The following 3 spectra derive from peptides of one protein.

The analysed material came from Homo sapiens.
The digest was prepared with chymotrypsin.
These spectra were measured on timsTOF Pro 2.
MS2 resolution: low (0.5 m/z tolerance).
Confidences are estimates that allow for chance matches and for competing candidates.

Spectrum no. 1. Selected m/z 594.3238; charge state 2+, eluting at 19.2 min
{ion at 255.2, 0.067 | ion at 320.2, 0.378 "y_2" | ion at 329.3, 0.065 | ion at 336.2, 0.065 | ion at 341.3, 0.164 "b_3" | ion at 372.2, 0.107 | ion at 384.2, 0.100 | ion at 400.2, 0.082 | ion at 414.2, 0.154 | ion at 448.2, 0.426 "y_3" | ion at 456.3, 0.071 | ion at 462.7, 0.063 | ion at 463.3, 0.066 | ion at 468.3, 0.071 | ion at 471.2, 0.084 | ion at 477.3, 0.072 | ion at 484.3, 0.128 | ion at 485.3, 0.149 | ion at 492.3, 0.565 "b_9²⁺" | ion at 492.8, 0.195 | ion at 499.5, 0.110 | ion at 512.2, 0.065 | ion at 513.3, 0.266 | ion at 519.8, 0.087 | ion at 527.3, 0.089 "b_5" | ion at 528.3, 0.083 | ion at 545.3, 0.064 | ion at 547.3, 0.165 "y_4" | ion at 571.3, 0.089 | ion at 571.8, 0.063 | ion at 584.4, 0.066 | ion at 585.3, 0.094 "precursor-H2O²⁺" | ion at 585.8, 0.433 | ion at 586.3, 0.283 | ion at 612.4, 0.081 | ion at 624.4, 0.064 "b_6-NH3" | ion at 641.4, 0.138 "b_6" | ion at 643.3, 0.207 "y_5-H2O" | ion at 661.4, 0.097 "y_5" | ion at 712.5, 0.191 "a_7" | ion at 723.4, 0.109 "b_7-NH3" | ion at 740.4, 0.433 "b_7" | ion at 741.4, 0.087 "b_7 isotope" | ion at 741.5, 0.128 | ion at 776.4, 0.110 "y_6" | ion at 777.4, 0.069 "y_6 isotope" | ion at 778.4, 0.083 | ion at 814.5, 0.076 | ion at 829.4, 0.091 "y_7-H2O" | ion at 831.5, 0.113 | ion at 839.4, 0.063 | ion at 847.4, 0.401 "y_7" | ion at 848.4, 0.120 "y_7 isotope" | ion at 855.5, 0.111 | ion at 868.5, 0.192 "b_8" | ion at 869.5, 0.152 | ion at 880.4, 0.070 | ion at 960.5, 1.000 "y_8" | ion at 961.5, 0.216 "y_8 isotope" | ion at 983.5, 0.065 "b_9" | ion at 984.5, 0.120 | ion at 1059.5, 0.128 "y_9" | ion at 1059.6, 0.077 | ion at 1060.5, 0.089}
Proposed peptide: KVIADNVKDW, 0.99

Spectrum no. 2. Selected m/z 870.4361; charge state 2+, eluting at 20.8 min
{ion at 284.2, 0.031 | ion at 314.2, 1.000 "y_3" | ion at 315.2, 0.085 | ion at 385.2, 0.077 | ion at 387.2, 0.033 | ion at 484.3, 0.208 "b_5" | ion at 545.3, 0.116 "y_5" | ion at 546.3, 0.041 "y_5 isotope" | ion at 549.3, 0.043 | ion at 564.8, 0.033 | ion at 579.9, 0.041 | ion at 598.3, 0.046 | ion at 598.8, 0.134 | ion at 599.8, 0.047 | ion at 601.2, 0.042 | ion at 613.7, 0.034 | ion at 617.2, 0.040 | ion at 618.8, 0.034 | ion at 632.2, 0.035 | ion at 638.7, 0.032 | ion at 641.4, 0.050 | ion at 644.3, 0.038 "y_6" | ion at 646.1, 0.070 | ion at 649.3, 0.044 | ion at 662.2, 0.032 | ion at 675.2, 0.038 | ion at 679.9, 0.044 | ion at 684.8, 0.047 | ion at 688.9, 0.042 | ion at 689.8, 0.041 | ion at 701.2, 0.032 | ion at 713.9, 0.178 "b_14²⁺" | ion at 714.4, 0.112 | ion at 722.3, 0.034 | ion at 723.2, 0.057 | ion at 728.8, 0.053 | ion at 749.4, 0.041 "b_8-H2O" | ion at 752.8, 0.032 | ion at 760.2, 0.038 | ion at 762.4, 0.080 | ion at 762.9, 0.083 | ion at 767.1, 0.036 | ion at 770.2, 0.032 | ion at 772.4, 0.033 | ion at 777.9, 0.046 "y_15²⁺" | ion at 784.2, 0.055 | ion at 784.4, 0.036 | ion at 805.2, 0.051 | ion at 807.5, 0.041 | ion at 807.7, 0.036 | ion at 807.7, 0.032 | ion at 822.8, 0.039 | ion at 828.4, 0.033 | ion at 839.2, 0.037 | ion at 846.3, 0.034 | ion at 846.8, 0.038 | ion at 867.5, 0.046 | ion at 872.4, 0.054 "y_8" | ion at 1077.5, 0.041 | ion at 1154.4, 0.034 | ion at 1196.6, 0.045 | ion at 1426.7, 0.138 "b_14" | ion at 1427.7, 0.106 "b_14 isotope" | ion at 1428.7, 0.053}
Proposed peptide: NAAKVPADTEVVC[Carbamidomethyl]APPT, 0.99

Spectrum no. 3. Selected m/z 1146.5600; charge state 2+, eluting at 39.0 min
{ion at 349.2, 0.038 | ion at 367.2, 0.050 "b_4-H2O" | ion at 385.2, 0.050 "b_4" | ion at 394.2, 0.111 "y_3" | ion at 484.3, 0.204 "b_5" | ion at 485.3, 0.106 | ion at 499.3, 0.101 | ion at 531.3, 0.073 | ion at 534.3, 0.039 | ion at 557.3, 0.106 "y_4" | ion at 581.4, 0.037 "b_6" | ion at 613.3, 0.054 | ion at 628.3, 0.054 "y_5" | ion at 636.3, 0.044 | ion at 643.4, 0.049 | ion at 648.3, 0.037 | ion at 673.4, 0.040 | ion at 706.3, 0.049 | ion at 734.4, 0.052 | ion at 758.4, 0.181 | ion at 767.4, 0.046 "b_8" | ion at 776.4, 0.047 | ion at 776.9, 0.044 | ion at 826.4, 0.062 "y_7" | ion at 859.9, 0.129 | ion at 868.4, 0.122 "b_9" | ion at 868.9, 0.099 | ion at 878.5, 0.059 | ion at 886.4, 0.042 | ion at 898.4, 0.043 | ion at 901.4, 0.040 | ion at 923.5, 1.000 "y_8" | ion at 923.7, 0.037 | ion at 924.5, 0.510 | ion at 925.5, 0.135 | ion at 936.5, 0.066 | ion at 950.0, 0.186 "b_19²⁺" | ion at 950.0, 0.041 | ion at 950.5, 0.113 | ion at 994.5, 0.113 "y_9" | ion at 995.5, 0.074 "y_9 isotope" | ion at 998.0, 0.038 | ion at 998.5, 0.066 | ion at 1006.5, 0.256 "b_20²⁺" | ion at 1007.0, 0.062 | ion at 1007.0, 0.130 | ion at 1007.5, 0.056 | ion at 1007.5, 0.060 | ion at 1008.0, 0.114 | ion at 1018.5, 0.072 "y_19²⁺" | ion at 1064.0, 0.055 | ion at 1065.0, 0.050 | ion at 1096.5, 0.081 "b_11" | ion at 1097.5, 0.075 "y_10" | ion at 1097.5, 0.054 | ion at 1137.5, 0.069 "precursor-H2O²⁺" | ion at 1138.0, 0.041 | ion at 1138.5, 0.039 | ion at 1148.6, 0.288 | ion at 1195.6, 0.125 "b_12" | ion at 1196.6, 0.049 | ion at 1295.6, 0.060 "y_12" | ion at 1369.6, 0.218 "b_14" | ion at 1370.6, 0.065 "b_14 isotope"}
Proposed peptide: NAAKVPADTEVVCAPPTAYIDF, 0.99

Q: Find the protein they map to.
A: Triosephosphate isomerase (TPI1, P60174).

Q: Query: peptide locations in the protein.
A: NAAKVPADTEVVCAPPT (30-46), NAAKVPADTEVVCAPPTAYIDF (30-51), KVIADNVKDW (149-158).

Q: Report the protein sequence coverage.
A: That is 32 of 249 residues, so 13%.